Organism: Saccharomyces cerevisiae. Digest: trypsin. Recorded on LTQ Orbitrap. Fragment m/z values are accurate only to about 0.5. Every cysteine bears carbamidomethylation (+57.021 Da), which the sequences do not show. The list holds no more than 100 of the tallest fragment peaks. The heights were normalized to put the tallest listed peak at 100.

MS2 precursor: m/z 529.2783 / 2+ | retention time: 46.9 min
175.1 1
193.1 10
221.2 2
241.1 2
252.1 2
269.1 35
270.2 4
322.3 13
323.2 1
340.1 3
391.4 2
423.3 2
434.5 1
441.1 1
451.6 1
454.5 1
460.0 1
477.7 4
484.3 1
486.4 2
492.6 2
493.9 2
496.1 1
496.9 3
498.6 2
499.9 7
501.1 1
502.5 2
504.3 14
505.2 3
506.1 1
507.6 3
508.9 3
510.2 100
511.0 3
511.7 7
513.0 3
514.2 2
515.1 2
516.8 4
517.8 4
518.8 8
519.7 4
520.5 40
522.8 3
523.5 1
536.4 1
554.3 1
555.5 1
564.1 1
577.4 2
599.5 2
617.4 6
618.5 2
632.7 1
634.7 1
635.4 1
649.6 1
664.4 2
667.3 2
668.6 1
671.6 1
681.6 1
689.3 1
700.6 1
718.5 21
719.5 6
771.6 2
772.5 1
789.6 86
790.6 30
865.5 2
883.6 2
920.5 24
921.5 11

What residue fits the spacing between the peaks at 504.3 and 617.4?
Gap: 113.1 | Match: leucine or isoleucine (L/I) | Residue mass: 113.1

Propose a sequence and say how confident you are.
HMATIISER (99%)

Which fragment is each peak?
a2 241.1 | b2 269.1 | b3-H2O 322.3 | b3 340.1 | y4-H2O 486.4 | y4 504.3 | y4+i 505.2 | precursor-H2O^2 520.5 | y5 617.4 | y5+i 618.5 | b6 667.3 | y6 718.5 | y6+i 719.5 | y7-H2O 771.6 | y7 789.6 | y7+i 790.6 | b8-H2O 865.5 | y8 920.5 | y8+i 921.5

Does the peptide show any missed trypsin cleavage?
Zero missed sites.

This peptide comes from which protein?
Proteasome chaperone 4 (POC4, Q12245), residues 99 to 107.

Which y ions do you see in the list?
y4, y5, y6, y7 and y8.

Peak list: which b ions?
b2, b3 and b6.